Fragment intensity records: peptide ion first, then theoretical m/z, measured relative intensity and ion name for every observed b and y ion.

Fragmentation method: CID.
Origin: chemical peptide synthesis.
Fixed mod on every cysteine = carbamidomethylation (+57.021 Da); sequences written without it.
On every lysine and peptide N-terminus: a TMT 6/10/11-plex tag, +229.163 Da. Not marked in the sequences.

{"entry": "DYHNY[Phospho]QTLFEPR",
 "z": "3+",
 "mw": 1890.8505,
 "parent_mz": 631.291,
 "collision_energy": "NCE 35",
 "m_z": [810.850, 272.172, 501.700, 672.795, 762.414, 565.729, 548.283, 774.338, 746.329, 645.319, 380.185, 661.367, 345.197, 616.253, 890.473, 508.260, 401.214, 323.163, 1133.503, 759.362, 1002.392, 567.255, 692.806, 1247.546, 859.377, 1130.451, 331.187, 381.711, 1231.498],
 "int": [999, 759, 400, 310, 310, 300, 290, 280, 260, 250, 240, 240, 210, 200, 190, 110, 80, 60, 60, 40, 40, 30, 30, 30, 20, 20, 10, 10, 10],
 "ion": ["b10^2", "y2", "b5^2", "b8^2", "y6", "b6^2", "y4", "y11^2", "b9^2", "b3", "b4^2", "y5", "b1", "b7^2", "y7", "b2", "y3", "b3^2", "y8", "b4", "b5", "y8^2", "y10^2", "y9", "b11^2", "b6", "y5^2", "y6^2", "b7"]}

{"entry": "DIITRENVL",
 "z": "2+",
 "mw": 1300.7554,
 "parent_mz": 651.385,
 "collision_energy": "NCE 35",
 "m_z": [571.365, 536.303, 345.197, 957.557, 585.838, 844.489, 458.281, 479.282, 672.413, 414.761, 731.405, 630.357, 1071.600, 231.170, 828.514],
 "int": [999, 753, 420, 420, 348, 261, 217, 159, 159, 145, 145, 58, 43, 14, 14],
 "ion": ["b3", "b7^2", "b1", "b6", "b8^2", "y7", "b2", "b6^2", "b4", "b5^2", "y6", "y5", "b7", "y2", "b5"]}

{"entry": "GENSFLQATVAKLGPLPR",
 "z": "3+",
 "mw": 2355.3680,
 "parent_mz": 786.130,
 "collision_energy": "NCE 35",
 "m_z": [852.988, 764.378, 909.530, 938.041, 1043.109, 1080.709, 539.330, 877.462, 652.414, 971.078, 1091.635, 617.309, 1009.672, 540.858, 640.916, 1005.520, 676.435, 740.464, 1179.777, 482.309, 914.056, 1280.825, 870.540, 1351.862, 416.234, 530.277, 590.392, 1076.557, 505.340, 797.006, 1035.599, 1177.605, 1347.711, 272.172, 986.567, 1479.921, 1276.673, 287.192, 241.658, 1593.005],
 "int": [999, 890, 745, 745, 527, 509, 490, 436, 363, 345, 309, 291, 272, 236, 236, 236, 200, 200, 200, 182, 182, 182, 164, 164, 127, 127, 127, 127, 91, 91, 91, 91, 91, 73, 73, 73, 54, 36, 18, 18],
 "ion": ["b12^2", "b5", "b13^2", "b14^2", "b16^2", "y8", "y5", "b6", "y6", "y16^2", "b17^2", "b4", "y7", "y8^2", "y10^2", "b7", "y11^2", "y12^2", "y9", "y4", "y15^2", "y10", "y14^2", "y11", "b2", "b3", "y9^2", "b8", "y7^2", "y13^2", "y17^2", "b9", "b11", "y2", "b15^2", "y12", "b10", "b1", "y4^2", "y13"]}

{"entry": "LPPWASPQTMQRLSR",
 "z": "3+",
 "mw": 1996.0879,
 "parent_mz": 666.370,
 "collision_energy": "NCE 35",
 "m_z": [827.928, 343.254, 779.401, 911.995, 881.508, 602.317, 637.835, 558.801, 730.875, 794.476, 723.439, 811.937, 440.307],
 "int": [999, 130, 90, 70, 50, 40, 40, 30, 30, 30, 20, 20, 10],
 "ion": ["y14^2", "b1", "y13^2", "b14^2", "b6", "y10^2", "y11^2", "y9^2", "y12^2", "b5", "b4", "b12^2", "b2"]}

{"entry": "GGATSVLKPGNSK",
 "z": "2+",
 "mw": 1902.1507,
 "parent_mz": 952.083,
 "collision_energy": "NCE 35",
 "m_z": [731.425, 1172.740, 815.482, 1088.683, 702.398, 1201.767, 603.330, 586.874, 1387.867, 463.308, 516.298, 577.351, 1300.835, 376.276, 415.250, 634.372, 694.437, 1440.858, 1488.915, 344.213, 544.845, 601.387, 650.921, 720.932, 744.961, 764.448, 808.990, 780.480, 1326.815, 1527.890, 1616.974],
 "int": [999, 699, 180, 160, 130, 120, 100, 60, 50, 40, 40, 40, 40, 30, 30, 30, 30, 30, 30, 20, 20, 20, 20, 20, 20, 20, 20, 10, 10, 10, 10],
 "ion": ["y5", "b8", "b7", "y6", "b6", "y7", "b5", "b8^2", "y9", "y2", "b4", "y3", "y8", "y1", "b3", "y4", "y9^2", "b11", "y10", "b2", "y6^2", "y7^2", "y8^2", "b11^2", "y10^2", "b12^2", "y12^2", "y11^2", "b10", "b12", "y12"]}

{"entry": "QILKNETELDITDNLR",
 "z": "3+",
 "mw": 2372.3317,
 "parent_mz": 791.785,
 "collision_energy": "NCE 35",
 "m_z": [986.554, 821.974, 731.405, 592.874, 707.919, 402.246, 764.461, 1008.562, 1100.117, 471.313, 878.516, 959.516, 358.229, 846.432, 1043.575, 1189.606, 643.398, 952.020, 528.352, 584.397, 895.478, 618.321, 1088.558, 929.040, 1432.691, 288.203, 480.261, 517.273, 1055.698, 941.655, 1285.788, 1318.649, 1414.831, 1184.740],
 "int": [999, 769, 589, 470, 450, 440, 410, 310, 270, 250, 230, 170, 150, 150, 140, 140, 120, 120, 110, 100, 100, 90, 90, 60, 50, 30, 30, 30, 30, 20, 20, 20, 20, 10],
 "ion": ["b13^2", "b10^2", "y6", "b6^2", "b8^2", "y3", "b9^2", "y15^2", "b15^2", "b2", "b11^2", "y8", "b1", "y7", "b14^2", "y10", "b7^2", "y14^2", "b5^2", "b3", "y13^2", "y5", "y9", "b12^2", "y12", "y2", "y8^2", "y4", "b5", "b4", "b7", "y11", "b8", "b6"]}

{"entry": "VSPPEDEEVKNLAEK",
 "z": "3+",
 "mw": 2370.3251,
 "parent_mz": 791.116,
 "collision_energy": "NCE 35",
 "m_z": [978.538, 1022.054, 759.451, 854.446, 416.271, 998.536, 898.496, 376.276, 329.239, 630.408, 934.014, 784.932, 576.355, 694.929, 841.954, 505.318, 739.419, 803.482, 1112.531, 930.012, 983.488, 689.440, 580.874, 816.964, 881.485, 1160.740, 1211.599, 513.323, 1259.809, 1517.894],
 "int": [999, 979, 859, 410, 310, 290, 260, 250, 240, 240, 240, 230, 200, 190, 170, 160, 160, 150, 130, 120, 110, 100, 80, 70, 30, 30, 30, 10, 10, 10],
 "ion": ["y13^2", "y14^2", "y9^2", "b6", "b2", "b14^2", "b12^2", "y1", "b1", "y7^2", "b13^2", "b10^2", "y3", "y8^2", "b11^2", "y2", "b5", "y5", "b8", "y12^2", "b7", "y4", "y6^2", "y10^2", "y11^2", "y6", "b9", "b3", "y7", "y9"]}

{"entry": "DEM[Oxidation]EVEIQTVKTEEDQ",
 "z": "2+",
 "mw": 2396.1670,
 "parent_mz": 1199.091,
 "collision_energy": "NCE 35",
 "m_z": [1126.056, 978.429, 1068.543, 1419.688, 888.957, 1004.021, 1306.669, 1548.795, 1077.562, 1091.513, 1178.610, 849.386, 1647.864, 474.240, 750.318, 1219.571, 939.500, 345.197, 962.475, 1320.619, 1776.906, 621.275, 1923.942],
 "int": [999, 430, 200, 200, 170, 140, 140, 130, 120, 120, 110, 80, 80, 70, 70, 70, 50, 30, 30, 30, 30, 20, 10],
 "ion": ["b15^2", "b6", "b14^2", "b10", "y13^2", "b13^2", "y9", "y11", "y7", "b7", "y8", "b5", "y12", "b2", "b4", "b8", "b12^2", "b1", "y14^2", "b9", "y13", "b3", "y14"]}

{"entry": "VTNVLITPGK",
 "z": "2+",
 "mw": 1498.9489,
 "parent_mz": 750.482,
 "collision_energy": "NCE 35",
 "m_z": [530.350, 631.398, 869.566, 643.398, 970.613, 857.566, 756.482, 544.329, 1171.725, 744.482, 329.239, 376.276, 430.286, 1070.677, 956.634, 433.297, 1124.688],
 "int": [999, 689, 519, 500, 480, 360, 270, 220, 210, 160, 140, 120, 80, 80, 70, 40, 30],
 "ion": ["y3", "y4", "b6", "b4", "b7", "y6", "b5", "b3", "y9", "y5", "b1", "y1", "b2", "y8", "y7", "y2", "b9"]}